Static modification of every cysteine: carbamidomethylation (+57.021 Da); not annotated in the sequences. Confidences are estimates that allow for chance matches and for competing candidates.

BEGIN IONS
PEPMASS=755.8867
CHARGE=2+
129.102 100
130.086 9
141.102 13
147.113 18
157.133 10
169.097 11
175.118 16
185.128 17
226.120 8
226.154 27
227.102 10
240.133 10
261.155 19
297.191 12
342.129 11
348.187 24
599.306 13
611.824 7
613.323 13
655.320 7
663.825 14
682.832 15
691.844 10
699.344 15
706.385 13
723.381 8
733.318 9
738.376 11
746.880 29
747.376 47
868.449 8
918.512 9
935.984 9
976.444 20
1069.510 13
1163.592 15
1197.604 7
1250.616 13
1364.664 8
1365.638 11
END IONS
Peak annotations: 129.102 -> y1-H2O; 130.086 -> y1-NH3; 147.113 -> y1; 157.133 -> a2; 185.128 -> b2; 261.155 -> y2; 348.187 -> y3; 599.306 -> y9(2+); 663.825 -> y10(2+); 682.832 -> b11(2+); 699.344 -> y11(2+); 733.318 -> y6-NH3; 746.880 -> prec-H2O(2+); 747.376 -> prec-NH3(2+); 1069.510 -> y8; 1163.592 -> b9; 1197.604 -> y9; 1250.616 -> b10; 1364.664 -> b11
Ranked matches:
1. LAEKYRECLSNK (0.99)
Formula: C64H107N19O21S | Calculated monoisotopic mass: 1509.7610 Da | From protein: THO complex subunit 5 homolog (Thoc5, Q8BKT7) | Protein positions: 201-212 | Species: Mus musculus | Measured neutral mass: 1509.759 Da | Residues whose order the peaks leave open: Y5-L9

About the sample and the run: Source species: Mus musculus. Sample conditions: strain: E14TG2a embryonic stem cells; material: nuclear extract; genotype: 3xHA-E2F6 expressing; treatment: anti-HA immunoprecipitation. The experiment used Q Exactive Plus as its mass spectrometer.